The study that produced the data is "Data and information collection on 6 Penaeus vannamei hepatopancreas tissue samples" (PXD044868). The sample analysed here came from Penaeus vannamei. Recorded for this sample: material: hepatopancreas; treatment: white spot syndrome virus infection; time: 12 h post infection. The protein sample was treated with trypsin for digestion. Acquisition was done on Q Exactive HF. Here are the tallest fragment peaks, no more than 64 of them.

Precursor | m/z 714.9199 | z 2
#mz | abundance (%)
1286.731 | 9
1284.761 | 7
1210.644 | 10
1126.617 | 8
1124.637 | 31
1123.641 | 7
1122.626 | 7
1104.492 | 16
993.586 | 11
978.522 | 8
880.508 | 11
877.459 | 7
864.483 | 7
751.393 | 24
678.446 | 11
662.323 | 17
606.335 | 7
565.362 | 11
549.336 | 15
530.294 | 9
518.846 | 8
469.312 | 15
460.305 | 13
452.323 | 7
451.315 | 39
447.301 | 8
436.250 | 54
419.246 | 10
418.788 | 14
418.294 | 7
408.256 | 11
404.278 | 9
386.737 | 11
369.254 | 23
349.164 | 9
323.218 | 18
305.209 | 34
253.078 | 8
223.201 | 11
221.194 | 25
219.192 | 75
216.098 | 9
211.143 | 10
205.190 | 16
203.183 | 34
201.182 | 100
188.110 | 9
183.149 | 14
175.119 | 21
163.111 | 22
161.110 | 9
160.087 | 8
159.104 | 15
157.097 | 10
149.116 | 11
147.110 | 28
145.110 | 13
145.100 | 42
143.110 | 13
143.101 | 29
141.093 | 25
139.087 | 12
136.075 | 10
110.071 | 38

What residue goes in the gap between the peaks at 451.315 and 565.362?
Measured gap 114.047 versus residue mass 114.043: a match to asparagine (N).

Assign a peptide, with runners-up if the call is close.
#1 [iTRAQ8plex]-MISDINK[iTRAQ8plex] (99%)

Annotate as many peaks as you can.
451.315 [y1]; 565.362 [y2]; 678.446 [y3]; 880.508 [y5]; 993.586 [y6]; 436.250 [b1]; 549.336 [b2]; 751.393 [b4]; 864.483 [b5]; 978.522 [b6]; 408.256 [a1]

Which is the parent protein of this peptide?
Spectrin beta chain (C7M84_024728, A0A423U089), residues 381 to 387.

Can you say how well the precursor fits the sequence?
The calculated m/z equals 714.9207; accordingly, the error equals -1.1 ppm.